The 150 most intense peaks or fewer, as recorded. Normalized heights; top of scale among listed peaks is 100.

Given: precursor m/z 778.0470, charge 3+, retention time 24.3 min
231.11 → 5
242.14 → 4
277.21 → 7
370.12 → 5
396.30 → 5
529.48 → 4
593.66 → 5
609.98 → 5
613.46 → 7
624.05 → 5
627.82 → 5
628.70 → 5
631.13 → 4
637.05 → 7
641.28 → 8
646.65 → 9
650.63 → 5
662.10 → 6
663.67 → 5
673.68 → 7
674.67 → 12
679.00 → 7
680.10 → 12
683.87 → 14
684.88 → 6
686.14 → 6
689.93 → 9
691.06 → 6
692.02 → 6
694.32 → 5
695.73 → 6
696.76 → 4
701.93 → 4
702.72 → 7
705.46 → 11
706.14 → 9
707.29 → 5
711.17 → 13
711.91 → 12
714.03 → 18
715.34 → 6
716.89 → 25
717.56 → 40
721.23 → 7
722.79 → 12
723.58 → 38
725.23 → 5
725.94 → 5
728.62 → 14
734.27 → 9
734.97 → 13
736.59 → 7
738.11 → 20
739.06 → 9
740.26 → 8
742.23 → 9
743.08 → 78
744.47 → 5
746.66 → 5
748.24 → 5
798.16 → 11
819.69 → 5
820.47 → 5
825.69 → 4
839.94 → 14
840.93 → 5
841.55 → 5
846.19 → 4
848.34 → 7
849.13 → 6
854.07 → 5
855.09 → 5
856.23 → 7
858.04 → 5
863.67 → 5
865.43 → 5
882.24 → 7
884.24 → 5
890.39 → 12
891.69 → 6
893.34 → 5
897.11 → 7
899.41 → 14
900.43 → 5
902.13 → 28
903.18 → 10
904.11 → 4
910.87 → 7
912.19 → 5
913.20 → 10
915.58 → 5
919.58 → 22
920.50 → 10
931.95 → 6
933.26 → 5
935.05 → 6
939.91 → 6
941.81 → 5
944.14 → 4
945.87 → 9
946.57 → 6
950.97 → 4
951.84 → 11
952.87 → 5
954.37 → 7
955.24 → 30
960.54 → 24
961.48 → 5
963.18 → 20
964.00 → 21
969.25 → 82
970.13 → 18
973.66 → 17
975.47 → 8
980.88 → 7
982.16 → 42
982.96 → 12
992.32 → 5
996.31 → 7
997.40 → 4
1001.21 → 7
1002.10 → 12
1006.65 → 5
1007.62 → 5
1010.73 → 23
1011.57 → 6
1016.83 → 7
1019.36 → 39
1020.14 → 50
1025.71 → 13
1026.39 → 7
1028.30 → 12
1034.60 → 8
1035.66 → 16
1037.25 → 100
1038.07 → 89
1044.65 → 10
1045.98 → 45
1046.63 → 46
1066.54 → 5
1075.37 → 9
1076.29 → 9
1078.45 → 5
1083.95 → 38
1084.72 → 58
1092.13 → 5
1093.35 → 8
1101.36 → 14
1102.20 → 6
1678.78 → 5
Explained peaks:
396.30	y3 +TEF
738.11	y6 +NEV
1078.45	y9 +KLV
715.34	y12++ +DHV
902.13	y15++ +PFE
982.16	y16++ +C(cam)
1045.98	y17++ +Q
242.14	b2 +LQ
370.12	b3 +Q
627.82	b10++
798.16	b13++ +KLV
855.09	b14++ +N
919.58	b15++ +E
969.25	b16++ +V
646.65	b16+++
1019.36	b17++ +T
680.10	b17+++
1083.95	b18++ +E
1010.73	b17-H2O++
1075.37	b18-H2O++ or b18-NH3++
739.06	y6 M+1
Putative peptide: LQQC(cam)PFEDHVKLVNEVTEF, 99%
Molecular formula: C104H158N26O33S
Theoretical neutral mass: 2331.1205 Da
Error: -0.6 ppm
Intensity explained: 22%
Backbone bonds with an ion: 11 of 18
Protein's organism: Homo sapiens
Measured neutral mass: 2331.119 Da

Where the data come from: Sample source (organism): Homo sapiens. Experimental condition: material: plasma; extract: pull-down eluate, SDS-PAGE gel band, trypsin and chymotrypsin in-gel digest; fraction: gel spot 28. The digestion used chymotrypsin. These are CID spectra acquired on LTQ Orbitrap. Expect fragment mass errors of up to 0.5 m/z.